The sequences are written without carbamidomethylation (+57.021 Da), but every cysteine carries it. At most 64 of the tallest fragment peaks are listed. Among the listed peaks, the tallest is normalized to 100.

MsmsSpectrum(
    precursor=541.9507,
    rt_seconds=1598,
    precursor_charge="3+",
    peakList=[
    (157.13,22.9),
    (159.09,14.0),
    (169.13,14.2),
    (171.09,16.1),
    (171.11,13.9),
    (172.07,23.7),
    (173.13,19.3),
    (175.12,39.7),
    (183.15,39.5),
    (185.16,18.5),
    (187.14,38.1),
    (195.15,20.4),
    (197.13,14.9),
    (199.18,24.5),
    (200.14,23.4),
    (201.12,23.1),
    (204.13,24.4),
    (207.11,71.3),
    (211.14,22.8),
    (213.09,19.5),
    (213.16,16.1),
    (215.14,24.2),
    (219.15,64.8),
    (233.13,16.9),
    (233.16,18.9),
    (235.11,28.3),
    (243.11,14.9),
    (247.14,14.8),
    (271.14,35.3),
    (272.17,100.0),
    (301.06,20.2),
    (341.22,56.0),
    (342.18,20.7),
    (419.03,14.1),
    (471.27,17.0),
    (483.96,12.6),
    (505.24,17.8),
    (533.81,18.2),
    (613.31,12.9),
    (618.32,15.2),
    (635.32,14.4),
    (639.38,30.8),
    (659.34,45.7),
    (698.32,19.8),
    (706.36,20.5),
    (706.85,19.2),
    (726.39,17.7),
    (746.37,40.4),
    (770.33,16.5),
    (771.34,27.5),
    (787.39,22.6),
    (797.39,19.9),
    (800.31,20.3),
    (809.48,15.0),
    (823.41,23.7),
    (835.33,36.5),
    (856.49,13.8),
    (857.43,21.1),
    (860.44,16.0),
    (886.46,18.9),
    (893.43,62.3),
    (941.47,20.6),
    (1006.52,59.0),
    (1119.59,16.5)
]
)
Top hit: YAGNVIIFSPDKDGK
Probability: 99%
Calculated mass: 1622.8304 Da
Matched intensity: 26%
Backbone bonds with an ion: 7 of 14
Observed mass: 1622.830 Da
Order taken from the database: Y1-A2, G3-V5, P10-D13, G14-K15
Labelled peaks:
204.13  y2
659.34  y6
746.37  y7
893.43  y8
1006.52  y9
1119.59  y10
235.11  b2
505.24  b5
618.32  b6
207.11  a2
243.11  AGN internal
271.14  GNV internal

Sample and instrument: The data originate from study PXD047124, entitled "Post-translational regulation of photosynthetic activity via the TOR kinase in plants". Sample: Nicotiana benthamiana. Agroinfiltrated leaves; biotin-labelled proteins enriched on streptavidin beads, or GFP-fusions immunoprecipitated with anti-GFP nanobody beads; on-bead or S-trap trypsin digestion; C18 nanoLC, Q Exactive Plus positive mode, top-10 DDA. Conditions of this sample: material: leaf; treatment: biotin labelling; time: 30 min; extract: streptavidin enrichment of biotinylated proteins. The sample was digested using trypsin. The fragments were produced by HCD.